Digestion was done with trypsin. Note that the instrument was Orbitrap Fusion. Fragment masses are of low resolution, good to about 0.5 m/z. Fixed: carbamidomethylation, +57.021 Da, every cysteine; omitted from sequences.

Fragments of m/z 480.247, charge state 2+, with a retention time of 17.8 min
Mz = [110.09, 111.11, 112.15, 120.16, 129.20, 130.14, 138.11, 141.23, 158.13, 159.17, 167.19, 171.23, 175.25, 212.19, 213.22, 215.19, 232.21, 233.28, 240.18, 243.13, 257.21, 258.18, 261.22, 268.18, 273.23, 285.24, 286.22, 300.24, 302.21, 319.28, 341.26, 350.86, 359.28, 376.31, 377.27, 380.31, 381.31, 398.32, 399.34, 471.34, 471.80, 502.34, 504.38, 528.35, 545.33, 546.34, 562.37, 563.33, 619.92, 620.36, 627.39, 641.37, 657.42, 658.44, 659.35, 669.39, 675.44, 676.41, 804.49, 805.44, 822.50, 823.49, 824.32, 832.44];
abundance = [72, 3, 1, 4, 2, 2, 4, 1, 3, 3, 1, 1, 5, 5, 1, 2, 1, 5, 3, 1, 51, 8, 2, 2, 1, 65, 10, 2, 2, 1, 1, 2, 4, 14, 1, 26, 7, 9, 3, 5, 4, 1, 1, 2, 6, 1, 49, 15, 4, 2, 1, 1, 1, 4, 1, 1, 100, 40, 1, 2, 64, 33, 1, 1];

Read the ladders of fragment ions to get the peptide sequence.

The precursor at m/z 480.247, charge 2+, has a neutral mass of 958.479 Da.

The y-ion series, read from the C-terminus, with a start of 19.018 (water plus a proton):
y1 175.25: +156.23 = R
y? 376.31: +201.06 = possibly N + S
y? 562.37: +186.06 = W
y? 675.44: +113.07 = L/I
y? 822.50: +147.06 = F
The whole peptide (MH+) lies 136.99 above the last y ion, matching H

b ions in order from the N-terminus, measured from a proton (1.007):
b2 285.24: +284.23 = possibly F + H, or H + M(+15.99), or K/Q + R
b3 398.32: +113.08 = L/I

What the steps support is HFLW[201.06]R; they leave the rest open. Leu and Ile weigh the same, so both are written L.

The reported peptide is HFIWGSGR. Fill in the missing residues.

201.06 Da is GSG, whose residues add up to 201.075.
The peptide's calculated mass is 958.477 Da.

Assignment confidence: 99%
Annotated peaks:
ion	m/z
Imm-F	120.16
y1-NH3	158.13
Imm-W	159.17
y1	175.25
y2-NH3	215.19
a2	257.21
b2	285.24
y4-NH3	359.28
y4	376.31
y4 iso1	377.27
b3-H2O	380.31
b3	398.32
b3 iso1	399.34
precursor-H2O++	471.34
y5-NH3	545.33
y5-NH3 iso1	546.34
y5	562.37
y5 iso1	563.33
y6-NH3	658.44
y6-NH3 iso1	659.35
y6	675.44
y6 iso1	676.41
y7	822.50
y7 iso1	823.49